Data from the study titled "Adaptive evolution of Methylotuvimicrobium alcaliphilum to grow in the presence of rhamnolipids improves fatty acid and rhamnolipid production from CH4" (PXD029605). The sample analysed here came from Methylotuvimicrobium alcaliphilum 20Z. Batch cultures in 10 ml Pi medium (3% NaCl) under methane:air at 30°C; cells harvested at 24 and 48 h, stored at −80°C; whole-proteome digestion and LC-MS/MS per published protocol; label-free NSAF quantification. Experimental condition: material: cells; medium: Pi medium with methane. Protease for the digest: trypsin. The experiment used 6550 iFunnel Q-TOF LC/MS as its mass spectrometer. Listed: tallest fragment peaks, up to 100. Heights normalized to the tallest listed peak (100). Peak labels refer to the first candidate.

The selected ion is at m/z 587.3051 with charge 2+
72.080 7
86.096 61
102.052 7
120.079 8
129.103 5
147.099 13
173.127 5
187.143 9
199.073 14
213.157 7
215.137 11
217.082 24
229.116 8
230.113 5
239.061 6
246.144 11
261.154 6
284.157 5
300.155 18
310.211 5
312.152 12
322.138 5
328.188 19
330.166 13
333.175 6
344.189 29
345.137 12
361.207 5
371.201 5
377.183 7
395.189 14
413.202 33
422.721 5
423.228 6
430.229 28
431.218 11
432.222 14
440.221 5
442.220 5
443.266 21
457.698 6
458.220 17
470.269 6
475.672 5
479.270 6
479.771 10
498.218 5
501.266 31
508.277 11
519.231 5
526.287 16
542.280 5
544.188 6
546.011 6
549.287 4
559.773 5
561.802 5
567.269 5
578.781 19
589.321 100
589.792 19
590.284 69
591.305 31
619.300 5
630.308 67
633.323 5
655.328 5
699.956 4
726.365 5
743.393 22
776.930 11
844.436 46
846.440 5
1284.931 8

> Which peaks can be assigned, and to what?
y3 = 333.175, y4 = 430.229, y5 = 501.266, y6 = 630.308, y7 = 743.393, y8 = 844.436, y8++ = 422.721, y9++ = 479.270, b2 = 217.082, b3 = 330.166, y1-H2O = 129.103, b2-H2O = 199.073, b3-H2O = 312.152, b4-H2O = 413.202, b5-H2O = 526.287, b6-H2O = 655.328, b7-H2O = 726.365, internal IT-CO = 187.143, internal IT = 215.137, imm(L/I) = 86.096

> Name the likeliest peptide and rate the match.
ESITIEAPADK
Est. probability: 90%

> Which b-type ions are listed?
b2 and b3.

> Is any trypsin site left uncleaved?
There are none.

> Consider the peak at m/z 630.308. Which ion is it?
m/z 630.308 is labelled y6, which refers to the last 6 residues (EAPADK), charge 1+.